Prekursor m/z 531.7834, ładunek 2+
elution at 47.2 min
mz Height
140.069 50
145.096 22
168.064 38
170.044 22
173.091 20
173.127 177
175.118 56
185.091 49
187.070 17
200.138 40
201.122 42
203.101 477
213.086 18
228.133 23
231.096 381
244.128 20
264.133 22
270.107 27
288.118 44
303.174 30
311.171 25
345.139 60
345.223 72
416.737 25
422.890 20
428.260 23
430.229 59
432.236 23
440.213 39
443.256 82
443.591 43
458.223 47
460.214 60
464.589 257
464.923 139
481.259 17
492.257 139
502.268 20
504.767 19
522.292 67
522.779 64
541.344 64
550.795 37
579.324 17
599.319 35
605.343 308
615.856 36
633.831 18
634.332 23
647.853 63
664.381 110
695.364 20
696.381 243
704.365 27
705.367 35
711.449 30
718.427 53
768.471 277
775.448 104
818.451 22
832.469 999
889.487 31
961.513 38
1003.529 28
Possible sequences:
1) TEGGIIM[Oxidation]GLR (confident, 99%)
PTMs: oxidation on M7 | Chemical formula: C44H79N13O15S | Precursor mass error: -1.6 ppm | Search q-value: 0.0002 | Precursor neutral mass: 1061.552 Da | Order not fixed by the main ion series: G8-L9
Interpreted peaks: 832.469 (y8), 203.101 (a2), 231.096 (b2), 605.343 (y5), 768.471 (y8-CH4SO), 492.257 (y4), 775.448 (y7), 345.223 (y3), 522.779 (p-H2O++), 541.344 (y5-CH4SO), 345.139 (b4), 430.229 (a5), 175.118 (y1), 718.427 (y6), 458.223 (b5), 288.118 (b3), 440.213 (b5-H2O), 961.513 (y9), 711.449 (y7-CH4SO), 303.174 (y5++), 270.107 (b3-H2O), 416.737 (y8++), 228.133 (int GGI), 428.260 (y4-CH4SO), 213.086 (b2-H2O), 187.070 (int EG), 481.259 (y9++)

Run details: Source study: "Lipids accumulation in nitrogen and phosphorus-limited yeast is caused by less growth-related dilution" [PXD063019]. Species listed for the study: Yarrowia lipolytica and Rhodotorula toruloides. Sample details: strain: IFO0880; material: cells; method: label-free data-dependent acquisition, Orbitrap Fusion Lumos. Digestion: trypsin. Precursor fragmentation: HCD.